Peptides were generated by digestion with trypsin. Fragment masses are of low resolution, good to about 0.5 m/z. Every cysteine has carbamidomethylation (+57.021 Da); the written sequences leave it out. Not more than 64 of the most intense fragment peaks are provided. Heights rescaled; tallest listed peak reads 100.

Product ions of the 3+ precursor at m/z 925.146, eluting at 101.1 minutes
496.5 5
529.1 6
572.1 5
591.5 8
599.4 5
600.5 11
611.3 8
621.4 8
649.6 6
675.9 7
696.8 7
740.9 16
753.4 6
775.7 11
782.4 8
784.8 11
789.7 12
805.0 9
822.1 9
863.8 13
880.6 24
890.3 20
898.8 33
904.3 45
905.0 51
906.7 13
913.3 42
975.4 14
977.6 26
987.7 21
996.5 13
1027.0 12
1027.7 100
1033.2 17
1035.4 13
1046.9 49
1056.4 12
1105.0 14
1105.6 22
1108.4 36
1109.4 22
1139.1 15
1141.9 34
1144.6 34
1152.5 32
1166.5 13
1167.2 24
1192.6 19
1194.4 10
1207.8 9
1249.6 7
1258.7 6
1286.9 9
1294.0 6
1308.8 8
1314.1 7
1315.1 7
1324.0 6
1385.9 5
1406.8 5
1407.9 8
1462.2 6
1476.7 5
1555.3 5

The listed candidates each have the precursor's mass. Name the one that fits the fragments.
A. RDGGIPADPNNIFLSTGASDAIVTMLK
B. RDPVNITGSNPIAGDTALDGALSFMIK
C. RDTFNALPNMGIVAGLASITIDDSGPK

Final answer: A, RDGGIPADPNNIFLSTGASDAIVTMLK. Matches among the b and y ions: 18 for A, 4 for B and 3 for C.

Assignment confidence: 99%
Ions assigned:
ion	m/z
y5	591.5
y9	977.6
y11	1105.6
y14	1406.8
y19(2+)	996.5
b8	782.4
b14(2+)	740.9
b15(2+)	784.8
b17(2+)	863.8
b18(2+)	898.8
b21(2+)	1035.4
b23(2+)	1141.9
b26(2+)	1314.1
y19-H2O(2+)	987.7
b10-H2O	975.4
b15-H2O(2+) or y7	775.7
y8 or b18-H2O(2+)	890.3
b21-NH3(2+) or b21-H2O(2+)	1027.0